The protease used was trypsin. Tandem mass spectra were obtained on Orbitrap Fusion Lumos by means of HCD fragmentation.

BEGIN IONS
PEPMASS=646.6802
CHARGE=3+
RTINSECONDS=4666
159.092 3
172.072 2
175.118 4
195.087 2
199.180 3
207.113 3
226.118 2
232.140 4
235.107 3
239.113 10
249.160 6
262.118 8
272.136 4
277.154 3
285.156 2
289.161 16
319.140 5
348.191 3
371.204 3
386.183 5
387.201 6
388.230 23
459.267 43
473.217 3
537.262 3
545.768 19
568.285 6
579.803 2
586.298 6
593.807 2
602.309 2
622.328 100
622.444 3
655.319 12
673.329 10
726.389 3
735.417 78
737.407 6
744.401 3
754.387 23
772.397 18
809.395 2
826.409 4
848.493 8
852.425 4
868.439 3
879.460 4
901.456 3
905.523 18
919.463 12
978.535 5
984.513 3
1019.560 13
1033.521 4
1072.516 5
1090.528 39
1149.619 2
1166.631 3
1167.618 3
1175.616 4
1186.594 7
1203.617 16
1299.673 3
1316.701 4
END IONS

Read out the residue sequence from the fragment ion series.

The 3+ precursor at m/z 646.6802 corresponds to a neutral mass of 1937.019 Da.

y ladder from the C-terminus, baseline water + proton = 19.018:
y1 175.118: +156.100 = R
y2 232.140: +57.022 = G
y3 289.161: +57.021 = G
y4 388.230: +99.069 = V
y5 459.267: +71.037 = A
y6 622.328: +163.061 = Y
y7 735.417: +113.089 = L/I
y8 848.493: +113.076 = L/I
y9 905.523: +57.030 = G
y10 1019.560: +114.037 = N
y11 1166.631: +147.071 = F
From the last y ion up to MH+: 771.40 = a gap (residues unknown)

Beginning at a proton (1.007), read the b ions from the N-terminus:
b2 239.113: +238.106 = maybe H + T; order not shown
b3 386.183: +147.070 = F
b4 473.217: +87.034 = S
b5 586.298: +113.081 = L/I
b6 673.329: +87.031 = S
b7 772.397: +99.068 = V
b8 919.463: +147.066 = F
b10 1090.528: +171.065 = maybe G + N; order not shown
b11 1203.617: +113.089 = L/I
b12 1316.701: +113.084 = L/I

From these steps alone: [238.106]FSLSVFNGLLYAVGGR. L is written for L/I.

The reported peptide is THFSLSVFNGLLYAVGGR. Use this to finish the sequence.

TH accounts for the 238.106 gap (calc. 238.107).
Its calculated mass is 1937.016 Da, and the precursor gives 1937.019.

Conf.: almost certain, 99%
Fragment matches:
| m/z | ion |
|---|---|
| 172.072 | NG internal |
| 175.118 | y1 |
| 207.113 | FS-CO internal |
| 232.140 | y2 |
| 235.107 | FS internal |
| 239.113 | b2 |
| 249.160 | LY-CO internal |
| 262.118 | FN internal |
| 272.136 | y3-NH3 |
| 277.154 | LY internal |
| 285.156 | NGL internal |
| 289.161 | y3 |
| 319.140 | FNG internal |
| 348.191 | FSL internal |
| 371.204 | y4-NH3 |
| 386.183 | b3 |
| 388.230 | y4 |
| 459.267 | y5 |
| 473.217 | b4 |
| 537.262 | b10-NH3²⁺ |
| 545.768 | b10²⁺ |
| 568.285 | b5-H2O |
| 586.298 | b5 |
| 602.309 | b11²⁺ |
| 622.328 | y6 |
| 655.319 | b6-H2O |
| 673.329 | b6 |
| 735.417 | y7 |
| 744.401 | a7 |
| 754.387 | b7-H2O |
| 772.397 | b7 |
| 848.493 | y8 |
| 901.456 | b8-H2O |
| 905.523 | y9 |
| 919.463 | b8 |
| 1019.560 | y10 |
| 1072.516 | b10-H2O |
| 1090.528 | b10 |
| 1166.631 | y11 |
| 1175.616 | a11 |
| 1186.594 | b11-NH3 |
| 1203.617 | b11 |
| 1299.673 | b12-NH3 |
| 1316.701 | b12 |